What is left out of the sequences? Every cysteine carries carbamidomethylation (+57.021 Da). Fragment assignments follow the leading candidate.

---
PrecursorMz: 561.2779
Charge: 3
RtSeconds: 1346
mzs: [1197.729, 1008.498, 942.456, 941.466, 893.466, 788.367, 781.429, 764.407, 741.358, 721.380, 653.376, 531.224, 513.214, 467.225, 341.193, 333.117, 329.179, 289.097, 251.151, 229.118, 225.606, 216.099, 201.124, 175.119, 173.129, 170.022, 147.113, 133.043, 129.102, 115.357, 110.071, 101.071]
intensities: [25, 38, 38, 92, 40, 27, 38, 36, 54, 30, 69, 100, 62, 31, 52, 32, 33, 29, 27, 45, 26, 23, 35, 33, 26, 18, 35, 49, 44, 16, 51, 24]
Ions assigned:
147.11: y1 +K
341.19: y3 +HG
653.38: y6 +AQL
781.43: y7 +Q
941.47: y8 +C
531.22: b5
741.36: b7 +PI
129.10: y1-H2O
764.41: y7-NH3
467.23: b5-CH4SO
513.21: b5-H2O
216.10: internal QS
251.15: internal LH
289.10: internal CQ
101.07: Q immonium
110.07: H immonium
133.04: C(cam) immonium
Sequences that fit: {"M[+15.9949]PQSAPICQAQLHGK": "fairly confident, 90%"}
Formula: C70H116N22O22S2; Precursor error: +2.5 ppm; Bond coverage: 6 of 14; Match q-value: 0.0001; Source protein: Mitotic checkpoint protein, BUB3 family protein (TGME49_245470, A0A125YYJ8); Residues: 125-139; Neutral mass: 1680.812 Da; Stretches of unproven order: M1-A5, P6-I7, A10-L12, H13-G14

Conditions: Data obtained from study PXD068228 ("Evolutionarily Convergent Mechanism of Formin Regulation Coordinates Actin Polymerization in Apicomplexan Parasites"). Organism of origin: Toxoplasma gondii ME49. Conditions of this sample: strain: ME49; extract: in-gel tryptic digest. Proteolytic enzyme: trypsin. The mass spectrometer used for acquisition was Orbitrap Eclipse.